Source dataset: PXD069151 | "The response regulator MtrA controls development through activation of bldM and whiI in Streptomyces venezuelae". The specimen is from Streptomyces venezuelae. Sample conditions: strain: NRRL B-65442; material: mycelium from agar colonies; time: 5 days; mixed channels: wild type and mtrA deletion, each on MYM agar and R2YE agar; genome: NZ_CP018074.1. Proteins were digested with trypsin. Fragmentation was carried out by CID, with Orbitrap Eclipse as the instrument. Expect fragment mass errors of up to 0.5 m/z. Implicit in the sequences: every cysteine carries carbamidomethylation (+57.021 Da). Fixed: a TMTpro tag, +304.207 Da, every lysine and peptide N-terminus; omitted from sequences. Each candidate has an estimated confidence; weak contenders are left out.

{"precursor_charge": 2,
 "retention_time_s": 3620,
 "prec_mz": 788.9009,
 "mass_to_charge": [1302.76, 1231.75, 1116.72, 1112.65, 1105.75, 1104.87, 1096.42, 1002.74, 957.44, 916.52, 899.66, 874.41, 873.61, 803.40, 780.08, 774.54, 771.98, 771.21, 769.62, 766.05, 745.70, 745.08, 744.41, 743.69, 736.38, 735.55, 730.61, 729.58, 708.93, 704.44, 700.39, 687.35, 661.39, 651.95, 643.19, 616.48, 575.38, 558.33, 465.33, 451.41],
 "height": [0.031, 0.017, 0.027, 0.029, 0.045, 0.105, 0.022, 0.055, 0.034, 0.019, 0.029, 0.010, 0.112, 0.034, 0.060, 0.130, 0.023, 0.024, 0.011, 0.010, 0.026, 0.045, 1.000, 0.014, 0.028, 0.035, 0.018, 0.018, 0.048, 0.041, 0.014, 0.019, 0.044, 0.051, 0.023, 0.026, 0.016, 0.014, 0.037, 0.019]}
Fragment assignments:
b4	774.54
b5	873.61
precursor-H2O²⁺	780.08
b6	1002.74
b3	661.39
y7	704.44
b1	465.33
y8	803.40
b9	1302.76
y11	1112.65
b7	1116.72
b8	1231.75
Shortlist:
1) CPVIVENDANAA, probability 0.50
2) CPVLVENDANAA, probability 0.50
Observed mass: 1575.787 Da